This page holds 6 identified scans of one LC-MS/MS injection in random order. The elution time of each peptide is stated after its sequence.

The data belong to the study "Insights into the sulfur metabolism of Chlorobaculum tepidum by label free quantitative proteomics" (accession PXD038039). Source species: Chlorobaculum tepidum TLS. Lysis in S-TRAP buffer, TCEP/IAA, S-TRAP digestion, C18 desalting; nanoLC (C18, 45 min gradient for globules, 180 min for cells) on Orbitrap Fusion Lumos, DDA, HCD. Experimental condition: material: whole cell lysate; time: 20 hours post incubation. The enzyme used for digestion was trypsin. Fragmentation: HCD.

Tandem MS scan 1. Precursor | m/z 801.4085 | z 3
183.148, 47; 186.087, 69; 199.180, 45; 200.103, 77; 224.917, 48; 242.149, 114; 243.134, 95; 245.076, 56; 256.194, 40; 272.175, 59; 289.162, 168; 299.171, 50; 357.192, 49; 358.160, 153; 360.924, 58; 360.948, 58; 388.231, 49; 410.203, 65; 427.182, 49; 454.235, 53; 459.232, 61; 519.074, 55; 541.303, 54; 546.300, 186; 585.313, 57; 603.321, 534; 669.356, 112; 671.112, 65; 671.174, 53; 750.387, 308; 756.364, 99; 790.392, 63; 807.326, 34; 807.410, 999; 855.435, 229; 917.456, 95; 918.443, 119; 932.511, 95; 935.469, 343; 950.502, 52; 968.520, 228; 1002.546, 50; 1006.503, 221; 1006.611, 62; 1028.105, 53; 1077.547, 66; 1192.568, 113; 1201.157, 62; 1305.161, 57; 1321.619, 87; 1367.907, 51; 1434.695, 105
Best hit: VAAEQGLWILEDAAQGFGGTVGGR
ID confidence: firm
Close rivals: none in contention
Peak labels:
* 807.410 = y9
* 603.321 = y7
* 935.469 = y10
* 750.387 = y8
* 855.435 = b8
* 968.520 = b9
* 1006.503 = y11
* 546.300 = y6
* 289.162 = y3
* 358.160 = int(LED)
* 918.443 = y10-NH3
* 242.149 = b3
* 1192.568 = y13
* 669.356 = b7
* 1434.695 = y15
* 917.456 = y10-H2O
* 243.134 = int(LE)
* 1321.619 = y14
* 200.103 = int(AQ)
* 186.087 = int(QG)
* 1077.547 = y12
* 459.232 = y10-H2O++
* 585.313 = y7-H2O
* 245.076 = int(ED)
* 950.502 = b9-H2O
* 299.171 = int(QGL)
* 357.192 = int(GLW)
* 388.231 = y4
RT: 178.0 min

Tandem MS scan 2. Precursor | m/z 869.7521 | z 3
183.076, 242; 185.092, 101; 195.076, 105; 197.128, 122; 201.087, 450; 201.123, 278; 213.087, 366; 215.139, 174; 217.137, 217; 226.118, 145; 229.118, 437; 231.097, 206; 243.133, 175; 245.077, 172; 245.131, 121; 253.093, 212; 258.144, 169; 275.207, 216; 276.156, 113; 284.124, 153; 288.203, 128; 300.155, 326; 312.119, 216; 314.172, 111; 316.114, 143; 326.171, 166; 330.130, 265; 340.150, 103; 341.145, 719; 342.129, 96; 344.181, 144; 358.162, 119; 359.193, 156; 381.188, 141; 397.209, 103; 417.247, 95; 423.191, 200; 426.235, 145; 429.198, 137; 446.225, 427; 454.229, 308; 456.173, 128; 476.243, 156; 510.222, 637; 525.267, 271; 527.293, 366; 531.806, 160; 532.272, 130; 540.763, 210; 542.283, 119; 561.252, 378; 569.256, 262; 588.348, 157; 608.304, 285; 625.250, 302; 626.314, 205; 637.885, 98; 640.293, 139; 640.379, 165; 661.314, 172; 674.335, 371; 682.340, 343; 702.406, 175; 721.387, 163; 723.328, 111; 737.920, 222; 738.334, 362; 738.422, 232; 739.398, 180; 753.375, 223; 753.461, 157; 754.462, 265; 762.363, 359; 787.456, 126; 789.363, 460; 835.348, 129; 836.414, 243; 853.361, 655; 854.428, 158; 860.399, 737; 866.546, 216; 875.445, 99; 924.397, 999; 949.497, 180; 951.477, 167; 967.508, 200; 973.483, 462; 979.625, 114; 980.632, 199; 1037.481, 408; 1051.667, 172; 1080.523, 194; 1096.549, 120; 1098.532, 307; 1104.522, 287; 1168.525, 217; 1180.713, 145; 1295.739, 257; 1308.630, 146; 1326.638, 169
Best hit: IDPAGDIATIETELMLADLDSM[+15.9949]EK
ID confidence: firm
Close rivals: none in contention
Peak labels:
* 924.397 = y8
* 860.399 = y8-CH4SO
* 341.145 = int(DPAG)
* 853.361 = y7
* 510.222 = y4
* 973.483 = y9-CH4SO
* 789.363 = y7-CH4SO
* 229.118 = b2
* 446.225 = y4-CH4SO
* 1037.481 = y9
* 561.252 = y5-CH4SO
* 674.335 = y6-CH4SO
* 738.334 = y6
* 682.340 = b7
* 300.155 = int(DIA)
* 454.229 = b5
* 625.250 = y5
* 1104.522 = y10-CH4SO
* 201.123 = a2
* 525.267 = int(PAGDIA)
* 569.256 = b6
* 836.414 = b9-H2O
* 753.375 = b8
* 1168.525 = y10
* 423.191 = y3
* 967.508 = b10
* 949.497 = b10-H2O
* 258.144 = y2-H2O
* 1326.638 = b13
* 326.171 = b3
* 854.428 = b9
* 359.193 = y3-CH4SO
* 284.124 = int(DPA)
* 1308.630 = b13-H2O
* 226.118 = int(PAG)
* 426.235 = a5
* 344.181 = int(TIE)
* 835.348 = y7-H2O
* 1096.549 = b11
* 276.156 = y2
* 397.209 = b4
Likely co-fragmented peptide: KKAEVLHQQLVEAVAETDEELM[+15.9949]NHFFEEGTLTEDELR, charge 5, m/z 869.63; its peaks: y2 288.203, y3 417.247, y4 532.272, y5 661.314, y6 762.363, y7 875.445
RT: 183.7 min

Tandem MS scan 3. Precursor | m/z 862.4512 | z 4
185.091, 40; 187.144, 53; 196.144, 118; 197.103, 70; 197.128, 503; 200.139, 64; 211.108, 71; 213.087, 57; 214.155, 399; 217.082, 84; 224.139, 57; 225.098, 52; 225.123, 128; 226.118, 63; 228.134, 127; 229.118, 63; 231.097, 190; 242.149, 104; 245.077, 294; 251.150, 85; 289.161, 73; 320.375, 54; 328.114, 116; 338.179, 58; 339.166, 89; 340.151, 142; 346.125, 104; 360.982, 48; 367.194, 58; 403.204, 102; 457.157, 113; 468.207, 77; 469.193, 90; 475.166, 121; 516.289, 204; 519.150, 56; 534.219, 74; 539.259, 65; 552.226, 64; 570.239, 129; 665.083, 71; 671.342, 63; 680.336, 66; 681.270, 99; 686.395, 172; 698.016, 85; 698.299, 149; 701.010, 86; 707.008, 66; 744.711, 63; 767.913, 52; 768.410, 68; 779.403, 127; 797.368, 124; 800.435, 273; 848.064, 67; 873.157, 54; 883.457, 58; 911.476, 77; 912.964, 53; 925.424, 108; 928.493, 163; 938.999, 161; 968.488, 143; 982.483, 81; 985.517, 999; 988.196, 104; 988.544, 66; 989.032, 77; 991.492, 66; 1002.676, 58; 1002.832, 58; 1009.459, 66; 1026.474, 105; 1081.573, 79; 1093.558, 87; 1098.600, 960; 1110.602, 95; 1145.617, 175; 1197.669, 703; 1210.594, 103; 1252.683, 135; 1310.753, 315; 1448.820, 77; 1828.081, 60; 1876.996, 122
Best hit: QLDETEVQTLADKVGVDASHLVLGQNGILNNR
ID confidence: firm
Close rivals: none in contention
Peak labels:
* 985.517 = y9
* 1098.600 = y10
* 1197.669 = y11
* 214.155 = a2
* 1310.753 = y12
* 245.077 = int(DE)
* 800.435 = y7
* 516.289 = y4
* 231.097 = int(ET)
* 1145.617 = y22++
* 686.395 = y6
* 928.493 = y8
* 938.999 = y18++
* 698.299 = b6-H2O
* 968.488 = y9-NH3
* 340.151 = b3-NH3
* 1252.683 = y24++
* 570.239 = b5-NH3
* 225.123 = b2-NH3
* 228.134 = int(VQ)
* 797.368 = b7-H2O
* 1876.996 = y18
* 475.166 = int(DETE)
* 328.114 = int(DET-H2O)
* 925.424 = b8-H2O
* 1026.474 = b9-H2O
* 242.149 = b2
* 346.125 = int(DET)
* 1210.594 = b11-H2O
* 403.204 = y3
* 469.193 = b4-NH3
* 339.166 = b3-H2O
* 251.150 = int(HL)
* 217.082 = int(DE-CO)
* 1081.573 = y10-NH3
* 468.207 = b4-H2O
* 911.476 = y8-NH3
* 289.161 = y2
* 197.103 = int(SH-CO)
* 991.492 = b19-H2O++
* 988.544 = y19++
* 200.139 = int(VQ-CO)
* 229.118 = int(LD)
* 338.179 = int(SHL)
* 213.087 = int(ET-H2O)
* 224.139 = b2-H2O
* 225.098 = int(SH)
RT: 173.9 min

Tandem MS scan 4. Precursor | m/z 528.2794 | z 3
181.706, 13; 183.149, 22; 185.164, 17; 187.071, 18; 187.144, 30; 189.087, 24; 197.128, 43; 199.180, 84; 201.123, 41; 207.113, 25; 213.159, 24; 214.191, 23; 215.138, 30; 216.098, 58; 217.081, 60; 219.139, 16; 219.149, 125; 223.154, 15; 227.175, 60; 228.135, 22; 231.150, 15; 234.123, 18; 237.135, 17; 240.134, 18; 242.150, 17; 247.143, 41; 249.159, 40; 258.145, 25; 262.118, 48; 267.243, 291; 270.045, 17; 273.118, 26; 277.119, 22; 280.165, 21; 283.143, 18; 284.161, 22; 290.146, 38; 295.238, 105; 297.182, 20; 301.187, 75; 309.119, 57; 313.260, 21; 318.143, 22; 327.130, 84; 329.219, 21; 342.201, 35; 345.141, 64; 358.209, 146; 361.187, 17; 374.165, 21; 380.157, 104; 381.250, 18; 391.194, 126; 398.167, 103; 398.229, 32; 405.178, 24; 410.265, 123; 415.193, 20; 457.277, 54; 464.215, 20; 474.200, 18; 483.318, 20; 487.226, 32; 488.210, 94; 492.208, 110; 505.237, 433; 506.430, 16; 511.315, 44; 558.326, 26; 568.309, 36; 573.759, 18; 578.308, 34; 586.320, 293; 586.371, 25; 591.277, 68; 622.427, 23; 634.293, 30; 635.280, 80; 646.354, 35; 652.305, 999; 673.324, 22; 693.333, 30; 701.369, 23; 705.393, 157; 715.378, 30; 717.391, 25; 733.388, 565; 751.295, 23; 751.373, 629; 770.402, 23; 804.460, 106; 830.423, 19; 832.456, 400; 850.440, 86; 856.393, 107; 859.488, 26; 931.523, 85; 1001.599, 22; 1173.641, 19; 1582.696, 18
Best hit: KISGAEFVVFNTDR
ID confidence: firm
Close rivals: none in contention
Peak labels:
* 652.305 = y5
* 751.373 = y6
* 733.388 = b7
* 505.237 = y4
* 832.456 = b8
* 586.320 = b6
* 705.393 = a7
* 391.194 = y3
* 219.149 = int(FV-CO)
* 804.460 = a8
* 488.210 = y4-NH3
* 850.440 = y7
* 931.523 = b9
* 635.280 = y5-NH3
* 345.141 = int(SGAE)
* 217.081 = int(TD)
* 216.098 = int(NT)
* 457.277 = b5
* 262.118 = int(FN)
* 201.123 = int(IS)
* 247.143 = int(FV)
* 290.146 = y2
* 568.309 = b6-H2O
* 487.226 = y4-H2O
* 634.293 = y5-H2O
* 715.378 = b7-H2O
* 273.118 = y2-NH3
* 558.326 = a6
* 258.145 = int(ISG)
* 405.178 = int(GAEF)
* 189.087 = int(TD-CO)
* 214.191 = a2
* 318.143 = y5-NH3++
* 277.119 = int(EF)
* 374.165 = y3-NH3
* 329.219 = b3
* 240.134 = int(ISG-H2O)
* 234.123 = int(FN-CO)
* 361.187 = int(VFN)
RT: 120.3 min

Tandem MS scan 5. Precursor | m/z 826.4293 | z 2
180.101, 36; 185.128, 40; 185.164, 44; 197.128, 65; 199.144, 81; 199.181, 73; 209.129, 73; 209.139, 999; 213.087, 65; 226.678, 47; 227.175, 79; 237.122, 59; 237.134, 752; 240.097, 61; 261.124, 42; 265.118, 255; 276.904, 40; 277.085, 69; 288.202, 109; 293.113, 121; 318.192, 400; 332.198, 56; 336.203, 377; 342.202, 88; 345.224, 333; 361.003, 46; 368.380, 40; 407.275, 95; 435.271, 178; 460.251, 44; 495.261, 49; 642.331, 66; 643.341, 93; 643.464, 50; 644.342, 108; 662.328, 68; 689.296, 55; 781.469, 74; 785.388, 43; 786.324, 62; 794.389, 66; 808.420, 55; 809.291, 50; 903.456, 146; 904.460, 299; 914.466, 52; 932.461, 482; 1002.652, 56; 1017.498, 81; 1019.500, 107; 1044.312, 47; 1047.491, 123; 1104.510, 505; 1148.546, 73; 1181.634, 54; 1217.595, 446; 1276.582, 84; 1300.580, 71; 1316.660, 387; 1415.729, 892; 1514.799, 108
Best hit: HVVVIGDGNVAMDVAR
ID confidence: firm
Close rivals: none in contention
Peak labels:
* 209.139 = a2
* 1415.729 = y14
* 237.134 = b2
* 1104.510 = y11
* 932.461 = y9
* 1217.595 = y12
* 318.192 = b3-H2O
* 1316.660 = y13
* 336.203 = b3
* 345.224 = y3
* 435.271 = b4
* 1047.491 = y10
* 1514.799 = y15
* 407.275 = a4
* 199.144 = int(VV)
* 662.328 = y6
* 460.251 = y4
RT: 112.0 min

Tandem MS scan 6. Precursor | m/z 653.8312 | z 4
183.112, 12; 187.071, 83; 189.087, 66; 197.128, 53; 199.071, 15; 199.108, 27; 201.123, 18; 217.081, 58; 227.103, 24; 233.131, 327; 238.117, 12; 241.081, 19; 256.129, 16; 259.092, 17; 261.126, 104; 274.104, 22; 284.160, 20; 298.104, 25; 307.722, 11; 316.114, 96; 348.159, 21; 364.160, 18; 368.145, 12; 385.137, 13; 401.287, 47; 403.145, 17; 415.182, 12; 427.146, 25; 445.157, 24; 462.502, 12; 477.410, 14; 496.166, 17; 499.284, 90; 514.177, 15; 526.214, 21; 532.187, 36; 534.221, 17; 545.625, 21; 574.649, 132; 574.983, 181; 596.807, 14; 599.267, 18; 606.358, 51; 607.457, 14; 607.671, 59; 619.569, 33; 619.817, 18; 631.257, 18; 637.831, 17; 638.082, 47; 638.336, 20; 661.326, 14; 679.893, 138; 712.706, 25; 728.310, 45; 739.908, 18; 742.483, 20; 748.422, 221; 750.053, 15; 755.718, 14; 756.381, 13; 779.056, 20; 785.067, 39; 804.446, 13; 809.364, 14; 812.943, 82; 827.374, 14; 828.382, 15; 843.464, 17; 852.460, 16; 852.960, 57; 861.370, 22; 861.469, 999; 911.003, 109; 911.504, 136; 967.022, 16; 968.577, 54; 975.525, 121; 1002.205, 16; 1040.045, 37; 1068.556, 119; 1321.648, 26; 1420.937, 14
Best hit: M[+15.9949]LSEGEEVPEHFSRPEVLEILR
ID confidence: firm
Close rivals: none in contention
Peak labels:
* 861.469 = y14++
* 233.131 = a2
* 748.422 = y12++
* 574.983 = y14+++ iso1
* 679.893 = y11++
* 911.504 = y15++ iso1
* 574.649 = y14+++
* 975.525 = y16++
* 1068.556 = y18++
* 911.003 = y15++
* 261.126 = b2
* 316.114 = int(EGE)
* 499.284 = y12+++
* 187.071 = int(EG)
* 812.943 = y13++
* 189.087 = int(SE-CO)
* 607.671 = y15+++
* 217.081 = int(SE)
* 852.960 = y14-NH3++
* 968.577 = y8
* 197.128 = b2-CH4SO
* 606.358 = y10++
* 638.082 = p-CH4SO++++ iso1
* 401.287 = y3
* 728.310 = b7-CH4SO
* 1040.045 = y17++
* 199.108 = int(PE-CO)
* 712.706 = y18+++
* 298.104 = int(EGE-H2O)
* 227.103 = int(PE)
* 445.157 = int(EGEE)
* 274.104 = int(SEG)
* 348.159 = b3
* 284.160 = b3-CH4SO
* 638.336 = p-CH4SO++++ iso2
* 742.483 = y6
* 241.081 = int(EE-H2O)
* 739.908 = y12-NH3++
* 201.123 = int(LS)
* 364.160 = int(PEH)
* 599.267 = b6-CH4SO
* 637.831 = p-CH4SO++++
* 534.221 = b5
* 259.092 = int(EE)
* 403.145 = int(SEGE)
* 852.460 = y14-H2O++
* 199.071 = int(SE-H2O)
* 755.718 = y19+++
* 827.374 = b8-CH4SO
* 183.112 = int(LS-H2O)
* 415.182 = int(GEEV)
RT: 147.9 min